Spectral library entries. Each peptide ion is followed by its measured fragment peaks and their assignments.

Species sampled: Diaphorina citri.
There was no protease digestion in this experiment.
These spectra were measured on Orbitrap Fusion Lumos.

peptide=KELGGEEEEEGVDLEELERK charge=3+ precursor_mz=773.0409
1402.593,6; 1401.616,7 b13; 1318.673,11; 1317.653,18;
1316.676,11 y11; 1246.635,9; 1188.587,16; 1187.551,19;
1130.511,8; 1117.586,20; 1031.536,57 y8; 1014.514,9 y8-NH3;
1004.501,43; 1001.441,15 b9; 917.488,22; 916.511,32 y7;
903.446,12; 872.395,17 b8; 846.437,15; 804.419,16;
803.427,42 y6; 785.415,8 y6-H2O; 743.359,15 b7; 734.360,8;
733.347,15; 674.384,37 y5; 614.322,9 b6; 605.299,7;
545.342,20 y4; 516.272,7 y8(2+); 476.252,7; 458.763,12 y7(2+);
432.261,9 y3; 428.216,8; 383.195,7; 373.136,7 int(GGEE);
371.233,11 b3; 370.125,9; 315.129,6; 309.183,11;
303.213,15 y2; 299.173,12; 272.126,9 int(GVD); 259.091,20;
244.215,12; 243.136,8 b5(2+); 241.083,19; 240.133,19 b2-H2O;
228.134,25 int(LGG); 215.141,8; 213.125,7; 201.123,14;
201.087,8; 187.109,10; 187.073,8; 186.089,8;
178.237,10; 138.056,8; 136.075,19; 129.102,100 y1-H2O;
126.055,11; 120.081,10; 110.071,19; 102.055,33 immonium E
How sure: firm

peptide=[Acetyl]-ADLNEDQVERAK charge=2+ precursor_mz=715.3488
1227.567,17; 1212.565,17 b10; 1099.524,9; 1088.540,100 y9;
1072.535,9; 1071.504,40 y9-NH3; 1070.535,10 y9-H2O; 974.493,59 y8;
973.533,7; 956.500,29 y8-H2O; 876.430,22; 872.438,29;
846.466,20; 845.452,80 y7; 844.474,9; 766.791,9;
730.424,61 y6; 713.402,19 y6-NH3; 712.424,18 y6-H2O; 706.841,37 prec-NH3(2+);
706.359,26 prec-H2O(2+); 689.347,8; 658.839,26 y11(2+); 602.367,38 y5;
601.314,62 y10(2+); 592.802,14 y10-NH3(2+); 585.260,19 b5; 544.771,38 y9(2+);
536.261,9 y9-NH3(2+); 503.296,40 y4; 459.178,18; 456.216,10 b4;
374.252,32 y3; 342.166,78 b3; 314.171,46 a3; 278.986,8;
259.095,10; 244.096,20 int(NE); 240.137,18; 229.120,16 int(DL);
229.082,53 b2; 228.137,18 int(LN); 227.102,37; 216.100,14 int(NE-CO);
204.087,49; 201.127,25 y2-NH3; 199.111,19; 192.067,10;
186.076,47; 169.099,8; 167.021,16; 156.078,9;
147.114,9 y1; 145.063,9; 144.068,27; 138.057,26;
136.078,21; 130.087,10 y1-NH3; 129.102,93 y1-H2O; 126.055,57;
116.072,25; 115.088,9; 114.056,26 b1; 110.073,21
How sure: firm